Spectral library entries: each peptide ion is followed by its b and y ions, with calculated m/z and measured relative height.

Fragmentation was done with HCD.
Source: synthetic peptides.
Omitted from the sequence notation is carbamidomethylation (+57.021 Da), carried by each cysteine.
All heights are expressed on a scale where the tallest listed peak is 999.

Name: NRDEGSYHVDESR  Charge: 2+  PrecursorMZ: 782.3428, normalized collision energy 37
peak 175.119 480 y1 / peak 262.151 939 y2 / peak 271.151 170 b2 / peak 386.178 250 b3 / peak 391.194 999 y3 /
peak 480.202 340 b8^2+ / peak 506.221 230 y4 / peak 515.221 230 b4 / peak 587.250 330 b10^2+ / peak 605.289 280 y5 /
peak 651.771 70 b11^2+ / peak 659.274 170 b6 / peak 742.348 210 y6 / peak 822.338 549 b7 / peak 905.411 120 y7 /
peak 959.397 170 b8 / peak 992.443 100 y8 / peak 1049.465 390 y9 / peak 1058.465 120 b9 / peak 1173.492 669 b10 /
peak 1178.507 240 y10 / peak 1293.534 220 y11 / peak 1302.535 100 b11

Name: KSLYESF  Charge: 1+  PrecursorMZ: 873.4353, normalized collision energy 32
peak 166.086 310 y1 / peak 216.134 290 b2 / peak 253.118 350 y2 / peak 329.218 649 b3 / peak 382.161 210 y3 /
peak 492.282 839 b4 / peak 621.324 999 b5 / peak 708.356 490 b6

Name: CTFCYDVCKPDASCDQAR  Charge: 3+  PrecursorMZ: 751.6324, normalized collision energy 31
peak 175.119 20 y1 / peak 246.156 20 y2 / peak 262.086 310 b2 / peak 374.215 170 y3 / peak 409.154 130 b3 /
peak 489.242 20 y4 / peak 510.214 170 y9^2+ / peak 569.185 60 b4 / peak 649.272 60 y5 / peak 654.277 130 y11^2+ /
peak 703.811 150 y12^2+ / peak 736.304 120 y6 / peak 761.325 180 y13^2+ / peak 807.341 230 y7 / peak 842.856 350 y14^2+ /
peak 847.275 50 b6 / peak 922.368 70 y8 / peak 922.872 290 y15^2+ / peak 996.406 330 y16^2+ / peak 1019.421 999 y9 /
peak 1046.930 50 y17^2+ / peak 1147.516 100 y10 / peak 1307.547 80 y11 / peak 1406.615 10 y12

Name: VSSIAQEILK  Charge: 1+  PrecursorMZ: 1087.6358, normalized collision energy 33
peak 147.113 80 y1 / peak 187.108 60 b2 / peak 260.197 160 y2 / peak 274.140 120 b3 / peak 373.281 240 y3 /
peak 387.224 170 b4 / peak 458.261 300 b5 / peak 502.324 420 y4 / peak 586.320 240 b6 / peak 630.382 380 y5 /
peak 701.419 509 y6 / peak 715.362 999 b7 / peak 814.503 120 y7 / peak 828.446 310 b8 / peak 901.535 160 y8 /
peak 941.530 100 b9 / peak 988.567 100 y9